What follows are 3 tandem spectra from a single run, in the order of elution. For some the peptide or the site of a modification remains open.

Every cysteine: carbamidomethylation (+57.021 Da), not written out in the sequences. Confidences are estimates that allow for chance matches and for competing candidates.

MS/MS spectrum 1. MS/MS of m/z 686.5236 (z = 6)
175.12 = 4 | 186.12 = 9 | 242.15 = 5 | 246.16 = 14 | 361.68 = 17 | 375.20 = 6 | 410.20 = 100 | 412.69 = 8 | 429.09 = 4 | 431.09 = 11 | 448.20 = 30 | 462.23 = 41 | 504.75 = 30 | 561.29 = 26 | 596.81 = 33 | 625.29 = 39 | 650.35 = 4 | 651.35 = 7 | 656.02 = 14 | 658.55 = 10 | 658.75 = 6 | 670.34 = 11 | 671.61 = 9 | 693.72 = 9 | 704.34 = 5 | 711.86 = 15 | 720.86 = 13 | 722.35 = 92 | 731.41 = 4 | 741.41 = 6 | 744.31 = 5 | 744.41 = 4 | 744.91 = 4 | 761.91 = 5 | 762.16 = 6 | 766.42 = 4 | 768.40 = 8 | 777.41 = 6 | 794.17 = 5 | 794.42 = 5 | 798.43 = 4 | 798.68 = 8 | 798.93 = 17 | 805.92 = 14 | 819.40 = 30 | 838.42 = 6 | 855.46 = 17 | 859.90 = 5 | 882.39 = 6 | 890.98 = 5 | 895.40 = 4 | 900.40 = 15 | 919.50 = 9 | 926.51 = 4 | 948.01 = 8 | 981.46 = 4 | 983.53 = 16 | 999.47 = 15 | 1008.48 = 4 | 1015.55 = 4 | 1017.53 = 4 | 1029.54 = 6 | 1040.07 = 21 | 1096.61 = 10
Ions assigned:
y1 +R	175.12
y2 +A	246.16
y3 +E	375.20
y4 +S	462.23
y5 +Y	625.29
y6 +P	722.35
y6(2+)	361.68
y7 +P	819.40
y7(2+)	410.20
y6-18	704.34
Proposed peptides: {"[+42.0106]-NGQTREHALLAFTLGVKQLIVGVNKM[+15.9949]DSSEPPYSEAR": "tentative, 60%"}

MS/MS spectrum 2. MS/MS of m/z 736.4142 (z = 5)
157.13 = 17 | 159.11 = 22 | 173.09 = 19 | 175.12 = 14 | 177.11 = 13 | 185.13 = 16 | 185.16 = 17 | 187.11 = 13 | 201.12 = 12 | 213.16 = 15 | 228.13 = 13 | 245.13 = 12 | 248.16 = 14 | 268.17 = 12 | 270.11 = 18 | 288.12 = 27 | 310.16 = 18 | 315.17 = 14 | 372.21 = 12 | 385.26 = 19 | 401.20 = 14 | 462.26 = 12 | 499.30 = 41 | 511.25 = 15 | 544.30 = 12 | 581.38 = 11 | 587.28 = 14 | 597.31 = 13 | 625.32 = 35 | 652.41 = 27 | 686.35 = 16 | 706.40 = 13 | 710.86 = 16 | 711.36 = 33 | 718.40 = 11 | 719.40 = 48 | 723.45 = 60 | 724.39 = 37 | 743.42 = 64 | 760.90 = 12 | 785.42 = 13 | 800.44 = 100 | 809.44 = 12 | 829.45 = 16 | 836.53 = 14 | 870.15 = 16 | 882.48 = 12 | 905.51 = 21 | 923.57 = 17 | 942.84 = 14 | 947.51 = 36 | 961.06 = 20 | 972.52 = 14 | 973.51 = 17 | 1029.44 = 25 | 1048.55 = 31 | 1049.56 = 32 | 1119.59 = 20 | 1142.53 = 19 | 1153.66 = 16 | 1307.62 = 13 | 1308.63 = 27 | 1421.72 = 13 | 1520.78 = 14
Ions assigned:
y5	581.38
y6 +A	652.41
y7 +A	723.45
y8 +I	836.53
y9 +S	923.57
y11 +TE	1153.66
b2 +IA	185.13
b22(3+)	809.44
y2-17	201.12
b3-18	268.17
a2	157.13
Proposed peptides: {"IATAVEKKACNCLLLKVNQIGTVTESIAAHLLAK": "tentative, 60%"}

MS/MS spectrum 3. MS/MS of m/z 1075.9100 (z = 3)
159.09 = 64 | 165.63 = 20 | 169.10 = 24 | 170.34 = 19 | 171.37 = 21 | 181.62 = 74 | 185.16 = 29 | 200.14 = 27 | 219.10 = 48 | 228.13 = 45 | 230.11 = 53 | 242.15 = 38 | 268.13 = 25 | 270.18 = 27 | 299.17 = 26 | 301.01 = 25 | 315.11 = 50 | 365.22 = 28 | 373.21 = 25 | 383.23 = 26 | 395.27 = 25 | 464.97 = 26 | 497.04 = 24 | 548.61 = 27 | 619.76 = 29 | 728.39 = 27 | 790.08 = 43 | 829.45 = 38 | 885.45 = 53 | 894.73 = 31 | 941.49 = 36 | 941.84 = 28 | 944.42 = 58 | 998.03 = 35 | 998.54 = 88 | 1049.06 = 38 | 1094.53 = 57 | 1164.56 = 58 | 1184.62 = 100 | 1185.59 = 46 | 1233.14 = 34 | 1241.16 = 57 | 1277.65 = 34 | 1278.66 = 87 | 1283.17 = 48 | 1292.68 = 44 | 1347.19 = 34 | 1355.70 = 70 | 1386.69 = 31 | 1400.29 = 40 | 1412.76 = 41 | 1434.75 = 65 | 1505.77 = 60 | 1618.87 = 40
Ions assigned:
y2 +AE	219.10
b7	944.42
b16(2+)	941.49
b17(2+) +I	998.03
b21(2+)	1184.62
b22(2+) +I	1241.16
b24(2+) +TQ	1355.70
b23-17(2+)	1283.17
b24-17(2+)	1347.19
W immonium	159.09
Proposed peptides: {"WTQDQERPKTGSLLQLITTNGITQLIAAE": "fairly confident, 90%"}
Theoretical neutral mass: 3224.7041 Da
Order taken from the database: W1-R7, P8-L16, T18-G21, T23-Q24, L25-A27, A28-E29

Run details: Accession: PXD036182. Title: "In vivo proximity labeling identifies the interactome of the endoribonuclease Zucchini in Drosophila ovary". The analysed material came from Drosophila melanogaster. Sample conditions: material: ovary; genotype: transgenic Zucchini-TurboID; treatment: bait: Zucchini-TurboID; extract: streptavidin-enriched biotinylated peptides. The digest was prepared with trypsin. Fragmentation was carried out by HCD, with Orbitrap Eclipse as the instrument.